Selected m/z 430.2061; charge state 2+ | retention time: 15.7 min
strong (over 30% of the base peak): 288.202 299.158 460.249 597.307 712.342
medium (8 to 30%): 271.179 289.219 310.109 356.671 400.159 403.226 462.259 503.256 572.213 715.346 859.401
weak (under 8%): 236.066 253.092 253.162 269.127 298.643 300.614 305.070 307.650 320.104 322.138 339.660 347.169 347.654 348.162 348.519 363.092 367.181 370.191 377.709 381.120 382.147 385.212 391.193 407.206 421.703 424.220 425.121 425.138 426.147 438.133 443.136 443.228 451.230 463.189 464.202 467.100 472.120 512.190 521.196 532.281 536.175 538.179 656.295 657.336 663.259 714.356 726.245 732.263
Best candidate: FDHGDLR
Match confidence: almost certain
Modified residues: none; Monoisotopic mass: 858.3984 Da; Error: -0.9 ppm; Explained intensity: 51%; Cleavages seen: 5 of 6; Organism: Caulobacter vibrioides; Residues whose order the peaks leave open: L6-R7
Ion assignments:
int DH 253.092
y2 288.202
y5++ 299.158
y6-NH3++ 348.162
y6++ 356.671
b3-H2O 382.147
b3 400.159
y3 403.226
int DHGD 425.138
y4-NH3 443.228
y4 460.249
b5 572.213
y5 597.307
precursor 859.401

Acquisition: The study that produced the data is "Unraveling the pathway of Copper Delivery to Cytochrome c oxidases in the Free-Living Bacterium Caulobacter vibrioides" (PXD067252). The sample is from Caulobacter vibrioides NA1000. The sample: strain: NA1000; material: whole cells. Cleaved with trypsin. MS used: timsTOF Pro.